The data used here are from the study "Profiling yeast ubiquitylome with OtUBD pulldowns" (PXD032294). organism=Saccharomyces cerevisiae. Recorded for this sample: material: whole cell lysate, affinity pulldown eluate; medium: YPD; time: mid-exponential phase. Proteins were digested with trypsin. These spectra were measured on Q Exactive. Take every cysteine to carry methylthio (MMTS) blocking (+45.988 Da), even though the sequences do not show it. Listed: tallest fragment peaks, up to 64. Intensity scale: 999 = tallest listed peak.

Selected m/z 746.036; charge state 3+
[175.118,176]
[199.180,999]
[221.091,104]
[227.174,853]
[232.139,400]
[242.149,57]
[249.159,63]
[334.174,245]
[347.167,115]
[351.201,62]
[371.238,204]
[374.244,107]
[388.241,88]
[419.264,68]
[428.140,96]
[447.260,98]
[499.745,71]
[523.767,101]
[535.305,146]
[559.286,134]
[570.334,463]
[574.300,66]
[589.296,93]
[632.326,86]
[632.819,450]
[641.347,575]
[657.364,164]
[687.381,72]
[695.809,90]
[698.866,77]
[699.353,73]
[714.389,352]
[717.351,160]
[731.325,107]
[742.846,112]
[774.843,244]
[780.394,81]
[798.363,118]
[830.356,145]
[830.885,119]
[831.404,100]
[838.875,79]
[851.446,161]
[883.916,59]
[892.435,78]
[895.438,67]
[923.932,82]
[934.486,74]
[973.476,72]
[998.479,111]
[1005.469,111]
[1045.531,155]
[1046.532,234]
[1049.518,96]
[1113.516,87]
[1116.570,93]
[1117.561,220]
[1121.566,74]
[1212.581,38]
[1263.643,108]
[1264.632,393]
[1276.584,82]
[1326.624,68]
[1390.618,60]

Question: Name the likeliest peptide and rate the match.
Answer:
- ILYGLQSANYDM[+15.9949]HGSPGGLAR | fairly confident, 90%

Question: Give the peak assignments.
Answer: 199.180 = a2, 227.174 = b2, 570.334 = y6, 714.389 = y8, 334.174 = int(LYG), 774.843 = y15++, 175.118 = y1, 657.364 = y7, 851.446 = y9, 830.356 = y16-NH3++, 742.846 = y15-CH4SO++, 1005.469 = y19++, 998.479 = y10, 731.325 = y14++, 221.091 = int(YG), 447.260 = b4, 695.809 = y13++, 1113.516 = y11, 923.932 = y18++, 1276.584 = y12, 838.875 = y16++, 934.486 = y10-CH4SO, 499.745 = y10++, 1326.624 = y13-CH4SO, 419.264 = a4, 1390.618 = y13, 242.149 = int(LQ), 1212.581 = y12-CH4SO

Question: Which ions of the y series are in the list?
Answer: y1, y6, y7, y8, y9, y10, y11, y12, y13, y14, y15, y16, y18 and y19.

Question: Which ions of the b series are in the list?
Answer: b2 and b4.